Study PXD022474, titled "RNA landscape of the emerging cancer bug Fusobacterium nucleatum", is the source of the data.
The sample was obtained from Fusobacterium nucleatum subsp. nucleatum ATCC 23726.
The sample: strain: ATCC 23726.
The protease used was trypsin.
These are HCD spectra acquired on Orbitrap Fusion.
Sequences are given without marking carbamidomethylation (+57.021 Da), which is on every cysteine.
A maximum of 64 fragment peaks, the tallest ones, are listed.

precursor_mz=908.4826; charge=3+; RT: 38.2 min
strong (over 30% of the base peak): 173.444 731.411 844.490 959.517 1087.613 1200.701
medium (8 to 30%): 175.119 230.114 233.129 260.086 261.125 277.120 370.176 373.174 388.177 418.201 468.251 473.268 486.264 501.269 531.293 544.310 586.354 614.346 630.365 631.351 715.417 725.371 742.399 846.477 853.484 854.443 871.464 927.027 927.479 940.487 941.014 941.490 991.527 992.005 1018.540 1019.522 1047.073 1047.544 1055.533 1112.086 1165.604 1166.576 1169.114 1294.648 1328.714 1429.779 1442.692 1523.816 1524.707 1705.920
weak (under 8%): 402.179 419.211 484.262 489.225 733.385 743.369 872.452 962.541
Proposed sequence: KSGDLLQEFFETQIKDITVLNER, probability 99%
Elemental formula: C121H195N31O40
Calculated mass: 2722.4178 Da
Error: +3.0 ppm
Organism: Fusobacterium nucleatum
Precursor neutral mass: 2722.426 Da
Peaks accounted for: 959.517 y8, 1087.613 y9, 844.490 y7, 731.411 y6, 1200.701 y10, 531.293 y4, 1018.540 b9, 614.346 b6, 1165.604 b10, 871.464 b8, 501.269 b5, 388.177 b4, 630.365 y5, 175.119 y1, 1429.779 y12, 230.114 int. TQ, 715.417 y12^2, 1055.533 y17^2, 418.201 y3, 277.120 int. EF, 544.310 y9^2, 1294.648 b11, 991.527 y16^2, 742.399 b7, 1112.086 y18^2, 1705.920 y14, 725.371 b7-NH3, 1047.544 b18^2, 373.174 int. SGDL, 941.490 y8-H2O, 940.487 b16^2, 586.354 a6, 370.176 b4-H2O